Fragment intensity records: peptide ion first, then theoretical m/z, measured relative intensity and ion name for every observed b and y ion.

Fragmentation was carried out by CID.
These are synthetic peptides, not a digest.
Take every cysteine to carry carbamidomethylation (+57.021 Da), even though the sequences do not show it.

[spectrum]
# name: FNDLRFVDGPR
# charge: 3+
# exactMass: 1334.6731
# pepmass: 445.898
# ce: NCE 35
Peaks
	x=175.119, rel_int=2, id=y(1)
	x=262.119, rel_int=13, id=b(2)
	x=272.172, rel_int=2, id=y(2)
	x=323.669, rel_int=3, id=b(5)++
	x=329.193, rel_int=49, id=y(3)
	x=345.682, rel_int=1, id=y(6)++
	x=377.146, rel_int=9, id=b(3)
	x=397.203, rel_int=2, id=b(6)++
	x=423.733, rel_int=8, id=y(7)++
	x=480.275, rel_int=39, id=y(8)++
	x=504.251, rel_int=6, id=b(8)++
	x=537.788, rel_int=100, id=y(9)++
	x=543.289, rel_int=3, id=y(5)
	x=594.810, rel_int=48, id=y(10)++
	x=646.331, rel_int=3, id=b(5)
	x=690.357, rel_int=2, id=y(6)
	x=793.399, rel_int=2, id=b(6)

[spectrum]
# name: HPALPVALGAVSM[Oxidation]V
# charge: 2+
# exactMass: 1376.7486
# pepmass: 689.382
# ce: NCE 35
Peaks
	x=235.119, rel_int=9, id=b(2)
	x=265.122, rel_int=8, id=y(2)
	x=306.156, rel_int=1, id=b(3)
	x=352.154, rel_int=36, id=y(3)
	x=400.245, rel_int=3, id=b(8)++
	x=419.240, rel_int=12, id=b(4)
	x=428.756, rel_int=2, id=b(9)++
	x=451.222, rel_int=15, id=y(4)
	x=464.274, rel_int=8, id=b(10)++
	x=513.808, rel_int=24, id=b(11)++
	x=516.293, rel_int=3, id=b(5)
	x=522.259, rel_int=5, id=y(5)
	x=557.324, rel_int=16, id=b(12)++
	x=579.281, rel_int=36, id=y(6)
	x=615.361, rel_int=25, id=b(6)
	x=630.842, rel_int=100, id=b(13)++
	x=763.402, rel_int=27, id=y(8)
	x=799.482, rel_int=46, id=b(8)
	x=856.504, rel_int=12, id=b(9)
	x=862.470, rel_int=1, id=y(9)
	x=927.541, rel_int=29, id=b(10)
	x=959.523, rel_int=18, id=y(10)
	x=1026.609, rel_int=84, id=b(11)
	x=1072.607, rel_int=1, id=y(11)
	x=1113.641, rel_int=14, id=b(12)
	x=1143.644, rel_int=3, id=y(12)

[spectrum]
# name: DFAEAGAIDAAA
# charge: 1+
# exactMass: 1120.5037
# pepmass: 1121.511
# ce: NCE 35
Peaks
	x=534.219, rel_int=1, id=b(5)
	x=591.241, rel_int=1, id=b(6)
	x=659.336, rel_int=3, id=y(8)
	x=662.278, rel_int=10, id=b(7)
	x=775.362, rel_int=16, id=b(8)
	x=859.416, rel_int=1, id=y(10)
	x=890.389, rel_int=3, id=b(9)
	x=961.426, rel_int=33, id=b(10)
	x=1032.463, rel_int=100, id=b(11)

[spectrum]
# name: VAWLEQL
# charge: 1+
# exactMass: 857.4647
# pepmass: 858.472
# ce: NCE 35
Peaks
	x=260.160, rel_int=1, id=y(2)
	x=357.192, rel_int=7, id=b(3)
	x=389.203, rel_int=3, id=y(3)
	x=470.276, rel_int=17, id=b(4)
	x=502.287, rel_int=8, id=y(4)
	x=599.319, rel_int=53, id=b(5)
	x=688.366, rel_int=32, id=y(5)
	x=727.377, rel_int=100, id=b(6)
	x=759.404, rel_int=9, id=y(6)

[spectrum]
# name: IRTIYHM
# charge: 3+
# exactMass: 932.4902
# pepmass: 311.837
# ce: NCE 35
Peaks
	x=150.058, rel_int=4, id=y(1)
	x=186.124, rel_int=4, id=b(3)++
	x=225.594, rel_int=8, id=y(3)++
	x=242.666, rel_int=8, id=b(4)++
	x=270.192, rel_int=10, id=b(2)
	x=282.136, rel_int=4, id=y(4)++
	x=287.117, rel_int=2, id=y(2)
	x=332.660, rel_int=8, id=y(5)++
	x=371.240, rel_int=14, id=b(3)
	x=392.727, rel_int=10, id=b(6)++
	x=410.710, rel_int=53, id=y(6)++
	x=450.181, rel_int=100, id=y(3)
	x=484.324, rel_int=4, id=b(4)

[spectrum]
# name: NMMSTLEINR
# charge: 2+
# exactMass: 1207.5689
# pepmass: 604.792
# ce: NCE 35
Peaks
	x=175.119, rel_int=2, id=y(1)
	x=246.091, rel_int=35, id=b(2)
	x=289.162, rel_int=17, id=y(2)
	x=373.214, rel_int=2, id=y(6)++
	x=377.131, rel_int=37, id=b(3)
	x=402.246, rel_int=28, id=y(3)
	x=416.730, rel_int=1, id=y(7)++
	x=464.163, rel_int=13, id=b(4)
	x=482.250, rel_int=8, id=y(8)++
	x=531.289, rel_int=56, id=y(4)
	x=547.770, rel_int=19, id=y(9)++
	x=565.211, rel_int=9, id=b(5)
	x=644.373, rel_int=30, id=y(5)
	x=678.295, rel_int=17, id=b(6)
	x=745.420, rel_int=27, id=y(6)
	x=807.338, rel_int=12, id=b(7)
	x=832.452, rel_int=93, id=y(7)
	x=920.422, rel_int=13, id=b(8)
	x=963.493, rel_int=100, id=y(8)
	x=1034.464, rel_int=5, id=b(9)

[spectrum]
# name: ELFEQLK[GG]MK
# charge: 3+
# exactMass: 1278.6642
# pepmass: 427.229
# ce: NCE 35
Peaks
	x=147.113, rel_int=11, id=y(1)
	x=243.134, rel_int=6, id=b(2)
	x=260.649, rel_int=34, id=y(3)++
	x=278.153, rel_int=33, id=y(2)
	x=317.191, rel_int=33, id=y(4)++
	x=381.221, rel_int=51, id=y(5)++
	x=390.202, rel_int=10, id=b(3)
	x=445.742, rel_int=66, id=y(6)++
	x=501.766, rel_int=24, id=b(7)++
	x=519.245, rel_int=100, id=b(4)
	x=520.291, rel_int=78, id=y(3)
	x=567.287, rel_int=2, id=b(8)++
	x=575.818, rel_int=10, id=y(8)++
	x=633.375, rel_int=2, id=y(4)
	x=647.304, rel_int=2, id=b(5)
	x=760.388, rel_int=3, id=b(6)
	x=761.434, rel_int=2, id=y(5)

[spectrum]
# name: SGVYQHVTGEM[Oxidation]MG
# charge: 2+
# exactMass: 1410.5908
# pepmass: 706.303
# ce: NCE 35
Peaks
	x=207.080, rel_int=3, id=y(2)
	x=244.129, rel_int=2, id=b(3)
	x=354.115, rel_int=15, id=y(3)
	x=407.193, rel_int=3, id=b(4)
	x=439.181, rel_int=1, id=y(8)++
	x=465.227, rel_int=10, id=b(9)++
	x=483.158, rel_int=6, id=y(4)
	x=503.210, rel_int=2, id=y(9)++
	x=529.749, rel_int=4, id=b(10)++
	x=535.251, rel_int=6, id=b(5)
	x=540.179, rel_int=20, id=y(5)
	x=584.742, rel_int=21, id=y(10)++
	x=603.266, rel_int=100, id=b(11)++
	x=634.276, rel_int=10, id=y(11)++
	x=641.227, rel_int=25, id=y(6)
	x=662.787, rel_int=13, id=y(12)++
	x=668.787, rel_int=77, id=b(12)++
	x=672.310, rel_int=13, id=b(6)
	x=740.295, rel_int=6, id=y(7)
	x=771.378, rel_int=31, id=b(7)
	x=872.426, rel_int=52, id=b(8)
	x=877.354, rel_int=9, id=y(8)
	x=929.448, rel_int=10, id=b(9)
	x=1005.413, rel_int=8, id=y(9)
	x=1058.490, rel_int=36, id=b(10)
	x=1168.476, rel_int=9, id=y(10)
	x=1205.526, rel_int=21, id=b(11)

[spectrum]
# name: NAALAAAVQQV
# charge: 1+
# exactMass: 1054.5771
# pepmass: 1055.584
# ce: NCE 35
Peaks
	x=370.208, rel_int=2, id=b(4)
	x=374.203, rel_int=2, id=y(3)
	x=441.246, rel_int=2, id=b(5)
	x=473.272, rel_int=1, id=y(4)
	x=512.283, rel_int=17, id=b(6)
	x=544.309, rel_int=6, id=y(5)
	x=583.320, rel_int=32, id=b(7)
	x=615.346, rel_int=7, id=y(6)
	x=682.388, rel_int=88, id=b(8)
	x=686.383, rel_int=5, id=y(7)
	x=799.467, rel_int=5, id=y(8)
	x=810.447, rel_int=46, id=b(9)
	x=870.504, rel_int=4, id=y(9)
	x=938.505, rel_int=100, id=b(10)
	x=941.541, rel_int=2, id=y(10)

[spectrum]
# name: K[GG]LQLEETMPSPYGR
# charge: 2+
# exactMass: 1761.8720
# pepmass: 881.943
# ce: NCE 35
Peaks
	x=356.229, rel_int=8, id=b(2)
	x=484.288, rel_int=9, id=b(3)
	x=492.257, rel_int=14, id=y(4)
	x=579.289, rel_int=6, id=y(5)
	x=597.372, rel_int=8, id=b(4)
	x=676.341, rel_int=100, id=y(6)
	x=684.845, rel_int=1, id=b(11)++
	x=704.332, rel_int=2, id=y(12)++
	x=726.414, rel_int=9, id=b(5)
	x=760.874, rel_int=2, id=y(13)++
	x=766.377, rel_int=3, id=b(12)++
	x=794.887, rel_int=2, id=b(13)++
	x=807.382, rel_int=23, id=y(7)
	x=855.457, rel_int=11, id=b(6)
	x=908.429, rel_int=17, id=y(8)
	x=956.505, rel_int=10, id=b(7)
	x=1037.472, rel_int=17, id=y(9)
	x=1087.545, rel_int=58, id=b(8)
	x=1166.515, rel_int=19, id=y(10)
	x=1184.598, rel_int=2, id=b(9)
	x=1271.630, rel_int=9, id=b(10)
	x=1279.599, rel_int=18, id=y(11)
	x=1407.657, rel_int=15, id=y(12)
	x=1520.741, rel_int=1, id=y(13)
	x=1531.746, rel_int=5, id=b(12)
	x=1588.768, rel_int=2, id=b(13)

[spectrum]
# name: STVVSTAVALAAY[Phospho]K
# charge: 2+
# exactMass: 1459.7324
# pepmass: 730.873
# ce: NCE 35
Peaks
	x=288.155, rel_int=16, id=b(3)
	x=387.224, rel_int=34, id=b(4)
	x=390.142, rel_int=35, id=y(2)
	x=443.725, rel_int=5, id=y(8)++
	x=461.180, rel_int=49, id=y(3)
	x=474.256, rel_int=15, id=b(5)
	x=494.249, rel_int=3, id=y(9)++
	x=532.217, rel_int=55, id=y(4)
	x=537.765, rel_int=3, id=y(10)++
	x=575.304, rel_int=8, id=b(6)
	x=587.299, rel_int=39, id=y(11)++
	x=636.834, rel_int=16, id=y(12)++
	x=645.301, rel_int=58, id=y(5)
	x=646.341, rel_int=24, id=b(7)
	x=687.357, rel_int=31, id=y(13)++
	x=716.338, rel_int=100, id=y(6)
	x=745.409, rel_int=10, id=b(8)
	x=815.406, rel_int=70, id=y(7)
	x=816.446, rel_int=40, id=b(9)
	x=886.443, rel_int=40, id=y(8)
	x=929.530, rel_int=24, id=b(10)
	x=987.491, rel_int=28, id=y(9)
	x=1000.567, rel_int=30, id=b(11)
	x=1071.604, rel_int=16, id=b(12)
	x=1074.523, rel_int=60, id=y(10)
	x=1173.592, rel_int=29, id=y(11)
	x=1272.660, rel_int=7, id=y(12)
	x=1314.634, rel_int=10, id=b(13)